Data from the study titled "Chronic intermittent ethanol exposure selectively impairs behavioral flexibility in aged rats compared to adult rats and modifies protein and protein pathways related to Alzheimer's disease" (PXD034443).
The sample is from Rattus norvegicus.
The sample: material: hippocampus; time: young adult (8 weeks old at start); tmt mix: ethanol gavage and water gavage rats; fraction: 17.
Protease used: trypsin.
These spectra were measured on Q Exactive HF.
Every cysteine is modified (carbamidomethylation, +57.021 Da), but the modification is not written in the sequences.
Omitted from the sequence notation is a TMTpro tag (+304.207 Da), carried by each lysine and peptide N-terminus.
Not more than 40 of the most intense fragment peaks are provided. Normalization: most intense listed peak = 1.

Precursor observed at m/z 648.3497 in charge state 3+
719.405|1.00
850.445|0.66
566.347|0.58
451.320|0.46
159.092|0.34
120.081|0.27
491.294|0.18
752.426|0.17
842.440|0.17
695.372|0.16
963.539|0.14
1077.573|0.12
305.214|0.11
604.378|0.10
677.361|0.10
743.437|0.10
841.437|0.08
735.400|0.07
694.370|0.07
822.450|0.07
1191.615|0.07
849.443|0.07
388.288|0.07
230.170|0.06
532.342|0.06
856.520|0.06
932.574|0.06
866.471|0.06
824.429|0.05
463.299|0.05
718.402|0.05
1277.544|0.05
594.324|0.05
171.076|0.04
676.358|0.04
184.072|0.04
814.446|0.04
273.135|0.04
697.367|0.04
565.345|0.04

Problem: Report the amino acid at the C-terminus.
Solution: K = lysine.

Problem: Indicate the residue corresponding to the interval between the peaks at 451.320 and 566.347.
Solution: Spacing 115.027 -> aspartate (D), residue mass 115.027.

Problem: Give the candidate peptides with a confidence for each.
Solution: WLDMLNNWDK
Probability correct: 99%
Also possible: nothing close

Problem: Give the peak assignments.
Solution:
* 159.092 = imm W
* 305.214 = intact tag
* 451.320 = y1
* 463.299 = a1
* 491.294 = b1
* 566.347 = y2
* 604.378 = b2
* 719.405 = b3
* 735.400 = y3-NH3
* 752.426 = y3
* 822.450 = a4
* 849.443 = y4-NH3
* 850.445 = b4
* 866.471 = y4
* 1077.573 = b6
* 1191.615 = b7

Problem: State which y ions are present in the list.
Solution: y1, y2, y3 and y4.

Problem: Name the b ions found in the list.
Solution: b1, b2, b3, b4, b6 and b7.

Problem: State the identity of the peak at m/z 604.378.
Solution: The m/z 604.378 peak is b2, meaning the first 2 residues (WL), charge 1+.